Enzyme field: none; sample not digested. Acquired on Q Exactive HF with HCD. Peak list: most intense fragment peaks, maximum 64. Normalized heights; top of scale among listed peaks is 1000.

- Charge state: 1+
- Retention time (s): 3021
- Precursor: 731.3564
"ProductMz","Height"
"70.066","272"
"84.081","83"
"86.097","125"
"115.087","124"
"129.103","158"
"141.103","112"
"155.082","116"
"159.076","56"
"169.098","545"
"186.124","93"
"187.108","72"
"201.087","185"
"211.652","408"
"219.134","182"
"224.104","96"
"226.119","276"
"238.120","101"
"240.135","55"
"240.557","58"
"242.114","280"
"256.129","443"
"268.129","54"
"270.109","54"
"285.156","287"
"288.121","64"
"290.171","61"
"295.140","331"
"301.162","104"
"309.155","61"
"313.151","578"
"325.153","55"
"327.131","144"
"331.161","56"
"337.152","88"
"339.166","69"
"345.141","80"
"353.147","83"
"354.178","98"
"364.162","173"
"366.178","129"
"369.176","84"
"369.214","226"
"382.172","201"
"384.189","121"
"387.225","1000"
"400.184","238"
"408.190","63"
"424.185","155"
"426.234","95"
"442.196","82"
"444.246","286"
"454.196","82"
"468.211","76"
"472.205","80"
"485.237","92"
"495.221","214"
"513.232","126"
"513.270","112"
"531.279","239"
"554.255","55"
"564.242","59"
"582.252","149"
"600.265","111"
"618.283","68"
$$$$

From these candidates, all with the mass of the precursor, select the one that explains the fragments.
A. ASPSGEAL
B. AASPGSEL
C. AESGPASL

The answer is C. Per candidate, the matched b and y ions number 4 for A, 2 for B and 11 for C.

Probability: 99%
Fragment matches: 387.225 [y4], 313.151 [internal-SGPA], 256.129 [internal-PAS], 444.246 [y5], 242.114 [internal-SGP], 226.119 [internal-GPA], 70.066 [P immonium], 531.279 [y6], 369.214 [y4-H2O], 495.221 [b6-H2O], 201.087 [b2], 219.134 [y2], 424.185 [b5-H2O], 582.252 [b7-H2O], 327.131 [b4-H2O], 513.232 [b6], 86.097 [L/I immonium], 513.270 [y6-H2O], 600.265 [b7], 238.120 [internal-PAS-H2O], 224.104 [internal-SGP-H2O], 426.234 [y5-H2O], 485.237 [a6], 442.196 [b5], 345.141 [b4], 288.121 [b3], 290.171 [y3]